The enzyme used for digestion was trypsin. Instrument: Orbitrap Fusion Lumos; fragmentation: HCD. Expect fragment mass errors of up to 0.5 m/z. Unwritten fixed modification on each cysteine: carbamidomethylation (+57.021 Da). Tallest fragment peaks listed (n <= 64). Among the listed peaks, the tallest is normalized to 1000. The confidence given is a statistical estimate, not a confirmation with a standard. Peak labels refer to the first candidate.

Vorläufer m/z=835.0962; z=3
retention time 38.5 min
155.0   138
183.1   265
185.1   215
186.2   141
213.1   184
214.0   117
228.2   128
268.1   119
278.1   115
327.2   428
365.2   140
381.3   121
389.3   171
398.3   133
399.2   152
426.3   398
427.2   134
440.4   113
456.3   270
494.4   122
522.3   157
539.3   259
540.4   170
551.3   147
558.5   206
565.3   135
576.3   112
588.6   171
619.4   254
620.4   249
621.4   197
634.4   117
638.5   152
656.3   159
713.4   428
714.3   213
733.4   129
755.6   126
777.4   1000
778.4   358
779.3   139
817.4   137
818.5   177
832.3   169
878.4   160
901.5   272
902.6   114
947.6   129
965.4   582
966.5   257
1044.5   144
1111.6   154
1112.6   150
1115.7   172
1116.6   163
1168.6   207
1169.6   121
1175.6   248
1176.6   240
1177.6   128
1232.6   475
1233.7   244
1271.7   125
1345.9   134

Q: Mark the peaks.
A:
y7 777.4
y9 965.4
y12 1232.6
b3 327.2
b13++ 713.4
b4 426.3
y7 M+1 778.4
y3++ 183.1
b5 539.3
y9 M+1 966.5
y11 1175.6
y12 M+1 1233.7
a2 185.1
b2 213.1
y7++ 389.3
y11++ 588.6
y8 878.4
b5-NH3 522.3
b6 638.5
y5 551.3
b9 1044.5
y3 365.2
b4 M+1 427.2
a4 398.3
b11 1271.7

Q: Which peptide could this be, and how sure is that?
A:
1) VLNVLVENYNIGPISTPEADM(+15.99)AK, confident, 99%

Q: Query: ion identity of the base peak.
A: m/z 777.4 is identified as y7, representing the last 7 residues (PEADMAK), charge 1+.